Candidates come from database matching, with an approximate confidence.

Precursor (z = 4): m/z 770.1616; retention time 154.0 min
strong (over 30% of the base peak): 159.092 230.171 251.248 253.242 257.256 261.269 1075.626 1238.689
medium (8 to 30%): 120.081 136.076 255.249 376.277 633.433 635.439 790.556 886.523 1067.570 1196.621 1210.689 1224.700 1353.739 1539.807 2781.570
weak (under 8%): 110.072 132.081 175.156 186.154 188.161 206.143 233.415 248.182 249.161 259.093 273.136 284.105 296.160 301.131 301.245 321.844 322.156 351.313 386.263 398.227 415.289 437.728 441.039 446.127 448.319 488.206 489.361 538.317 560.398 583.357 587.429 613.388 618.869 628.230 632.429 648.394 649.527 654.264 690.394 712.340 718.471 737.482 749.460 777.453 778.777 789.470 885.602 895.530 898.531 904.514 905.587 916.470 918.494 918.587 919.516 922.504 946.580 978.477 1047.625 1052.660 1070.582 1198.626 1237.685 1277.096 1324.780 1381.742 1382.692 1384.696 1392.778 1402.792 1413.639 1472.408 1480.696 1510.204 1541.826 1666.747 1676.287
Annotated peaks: y1 = 376.277; y3 = 790.556; y4 = 905.587; y5 = 1052.660; y7 = 1224.700; y8 = 1353.739; b1 = 587.429; b2 = 718.471; b4 = 946.580; b5 = 1075.626; b5 2+ = 538.317; b6 = 1238.689; a4 = 918.587; a5 = 1047.625; a6 = 1210.689; immonium F = 120.081; immonium Y = 136.076; immonium W = 159.092; intact tag = 230.171
Best hit: [TMT6plex]-K[TMT6plex]MVEEYWNWEGDFDGK[TMT6plex]K[TMT6plex], 0.99
Chemical formula: C131[13C]16H217N27[15N]4O38S
Theoretical neutral mass: 3076.6140 Da
Backbone bonds with an ion: 11 of 16
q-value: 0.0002
Taxon: Mytilus galloprovincialis
Residues whose order the peaks leave open: V3-E4, W7-W9, G11-D12, G15-K16

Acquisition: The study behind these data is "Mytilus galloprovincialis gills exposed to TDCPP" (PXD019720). Sample from Mytilus galloprovincialis. Sample details: run type: fraction series; material: gills; mixed conditions: control, solvent control (acetone) and TDCPP 10 µg/L at 7 and 28 days; extract: high pH reversed-phase peptide fraction; fraction: fraction 6. Proteolysis: trypsin. Run on LTQ Orbitrap Elite.